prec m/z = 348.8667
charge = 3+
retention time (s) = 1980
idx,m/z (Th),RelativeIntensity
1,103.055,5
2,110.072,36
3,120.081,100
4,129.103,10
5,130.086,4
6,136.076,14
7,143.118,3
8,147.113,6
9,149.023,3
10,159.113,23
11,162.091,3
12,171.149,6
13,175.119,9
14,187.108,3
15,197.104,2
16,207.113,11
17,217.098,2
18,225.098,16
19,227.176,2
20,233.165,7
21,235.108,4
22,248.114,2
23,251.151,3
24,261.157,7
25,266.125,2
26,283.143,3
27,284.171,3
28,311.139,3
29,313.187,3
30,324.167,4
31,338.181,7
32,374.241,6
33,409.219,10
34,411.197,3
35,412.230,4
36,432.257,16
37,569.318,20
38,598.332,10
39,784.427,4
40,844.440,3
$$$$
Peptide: LFSVSHLNK
Confidence in the match: 99%
Monoisotopic mass: 1043.5764 Da
Backbone bonds with an ion: 5 of 8
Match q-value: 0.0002
Residues the ladder does not order: L1-F2, S3-V4, S5-H6
Interpreted peaks: 110.072 Imm-H | 120.081 Imm-F | 129.103 y(1)-H2O | 130.086 y(1)-NH3 | 147.113 y(1) | 159.113 int. SV-CO | 187.108 int. SV | 197.104 int. SH-CO | 207.113 int. FS-CO | 217.098 int. FS-H2O | 225.098 int. SH | 233.165 a(2) | 235.108 int. FS | 251.151 int. HL | 261.157 b(2) | 324.167 int. VSH | 338.181 int. SHL | 374.241 y(3) | 411.197 int. SVSH | 598.332 y(5) | 784.427 b(7)

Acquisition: Sample conditions: organism: Treponema pedis; material: cell pellet. Cleavage enzyme: trypsin. Acquisition was done on Q Exactive.